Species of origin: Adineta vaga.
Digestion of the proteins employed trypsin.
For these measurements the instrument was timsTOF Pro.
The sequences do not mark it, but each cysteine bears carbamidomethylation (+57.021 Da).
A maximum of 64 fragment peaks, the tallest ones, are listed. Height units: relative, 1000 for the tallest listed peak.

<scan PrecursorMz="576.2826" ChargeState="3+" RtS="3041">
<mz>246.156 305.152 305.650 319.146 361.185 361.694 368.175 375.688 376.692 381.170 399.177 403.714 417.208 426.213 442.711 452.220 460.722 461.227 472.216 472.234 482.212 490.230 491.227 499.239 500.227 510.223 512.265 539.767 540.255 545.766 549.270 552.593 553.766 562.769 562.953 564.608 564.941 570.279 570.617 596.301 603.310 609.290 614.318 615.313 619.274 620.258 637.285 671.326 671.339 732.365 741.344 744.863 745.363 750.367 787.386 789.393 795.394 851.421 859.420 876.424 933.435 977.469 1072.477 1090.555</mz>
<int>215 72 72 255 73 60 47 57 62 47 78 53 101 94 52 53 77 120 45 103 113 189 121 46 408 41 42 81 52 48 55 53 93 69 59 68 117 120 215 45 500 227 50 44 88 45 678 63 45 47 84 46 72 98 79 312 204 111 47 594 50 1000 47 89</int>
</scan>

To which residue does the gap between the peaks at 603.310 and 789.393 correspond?
A residue mass of 186.079, that of tryptophan (W), matches the observed gap of 186.083.

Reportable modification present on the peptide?
No reportable modification.

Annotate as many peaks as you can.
{"y2 +AR": 246.156, "y3 +D": 361.185, "y4 +E": 490.230, "y5 +L": 603.310, "y6 +W": 789.393, "y7 +S": 876.424, "y8 +T": 977.469, "y9 +L": 1090.555, "y10++ +H": 614.318, "y11++ +N": 671.326, "y12++ +F": 744.863, "y13++ +T": 795.394, "b4": 500.227, "b5 +H": 637.285, "b5++": 319.146, "b6 +L": 750.367, "b6++": 375.688, "b7 +T": 851.421, "b7++": 426.213, "b9++ +SW": 562.769, "b12++ +LED": 741.344, "y4-H2O": 472.216, "b3-H2O": 368.175, "b4-H2O": 482.212, "b5-H2O": 619.274, "b5-NH3": 620.258, "b6-H2O": 732.365, "b7-H2O++": 417.208, "b8-H2O++": 460.722, "b9-H2O++": 553.766, "a4": 472.234, "a5": 609.290, "prec-H2O+++": 570.279, "int(FNH)": 399.177, "int(FNHL)": 512.265, "prec-H2O+++ isotope": 570.617, "y12++ isotope": 745.363}

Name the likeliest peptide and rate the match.
1. HTFNHLTSWLEDAR (prob. 99%)

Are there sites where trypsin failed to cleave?
None were missed.

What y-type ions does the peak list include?
y2, y3, y4, y5, y6, y7, y8, y9, y10, y11, y12 and y13.